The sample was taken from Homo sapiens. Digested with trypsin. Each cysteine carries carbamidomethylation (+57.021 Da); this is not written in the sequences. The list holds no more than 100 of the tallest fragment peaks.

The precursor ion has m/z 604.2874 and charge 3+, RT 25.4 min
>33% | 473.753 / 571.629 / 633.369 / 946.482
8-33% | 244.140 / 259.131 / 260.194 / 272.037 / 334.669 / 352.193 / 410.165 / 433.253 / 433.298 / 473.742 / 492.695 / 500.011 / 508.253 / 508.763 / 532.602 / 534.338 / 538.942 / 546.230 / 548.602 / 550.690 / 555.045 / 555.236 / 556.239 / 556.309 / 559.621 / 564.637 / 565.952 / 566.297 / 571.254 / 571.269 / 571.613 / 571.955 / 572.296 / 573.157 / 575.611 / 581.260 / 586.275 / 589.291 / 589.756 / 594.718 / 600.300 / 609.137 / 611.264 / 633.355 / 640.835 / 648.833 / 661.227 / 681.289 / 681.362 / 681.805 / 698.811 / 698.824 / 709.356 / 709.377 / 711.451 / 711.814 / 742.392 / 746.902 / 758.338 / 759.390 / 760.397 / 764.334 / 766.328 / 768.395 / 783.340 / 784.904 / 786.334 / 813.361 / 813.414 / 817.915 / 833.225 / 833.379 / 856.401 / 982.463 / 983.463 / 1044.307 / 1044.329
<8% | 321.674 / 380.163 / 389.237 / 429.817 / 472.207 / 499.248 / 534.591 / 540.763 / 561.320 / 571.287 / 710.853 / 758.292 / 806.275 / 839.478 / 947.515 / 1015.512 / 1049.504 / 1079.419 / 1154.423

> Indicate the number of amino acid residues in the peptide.
A total of 15 residues.

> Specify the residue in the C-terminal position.
That is lysine (K).

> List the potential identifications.
VPVHQHS(ph)PSEPFLEK
Certainty: 99%
Alternatives: none found

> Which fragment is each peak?
259.131: y2-NH3
389.237: y3
433.253: b4
473.753: y8^2
508.253: y9-H3PO4^2
540.763: b10-H3PO4^2
561.320: b5
571.269: y14^3
571.629: precursor-H3PO4^3
589.291: b11-H3PO4^2
589.756: b10^2
633.355: y5
681.289: y11-NH3^2
709.356: y12-H3PO4^2
711.814: b12^2
758.338: y12^2
856.401: y14^2
946.482: y8
1015.512: y9-H3PO4